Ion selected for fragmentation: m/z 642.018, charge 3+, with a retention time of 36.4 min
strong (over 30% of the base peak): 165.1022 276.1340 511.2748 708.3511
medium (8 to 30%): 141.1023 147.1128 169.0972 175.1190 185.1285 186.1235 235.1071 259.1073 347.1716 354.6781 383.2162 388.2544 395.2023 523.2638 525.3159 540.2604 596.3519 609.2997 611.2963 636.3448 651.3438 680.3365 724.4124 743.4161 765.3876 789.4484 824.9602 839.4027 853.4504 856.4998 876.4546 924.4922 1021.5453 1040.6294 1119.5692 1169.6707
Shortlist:
  FQALASHEALLFAHGALK - 99%
Modifications: none; Chemical formula: C90H138N24O23; Calculated monoisotopic mass: 1923.0367 Da; Intensity explained: 33%; Backbone bonds with an ion: 10 of 17; Neutral mass: 1923.032 Da
Assignments: 147.1128 y1+, 388.2544 y4+, 525.3159 y5+, 596.3519 y6+, 743.4161 y7+, 856.4998 y8+, 1040.6294 y10+, 1169.6707 y11+, 789.4484 y15++, 824.9602 y16++, 276.1340 b2+, 347.1716 b3+, 259.1073 b2-NH3+, 636.3448 precursor-NH3+++
Apparently also in the isolation window: DFPAEDLLHAR (2+), giving 175.1190 y1+, 383.2162 y3+, 724.4124 y6+, 853.4504 y7+, 924.4922 y8+, 1021.5453 y9+

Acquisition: Proteolysis: trypsin. Tandem mass spectra were obtained on Q Exactive.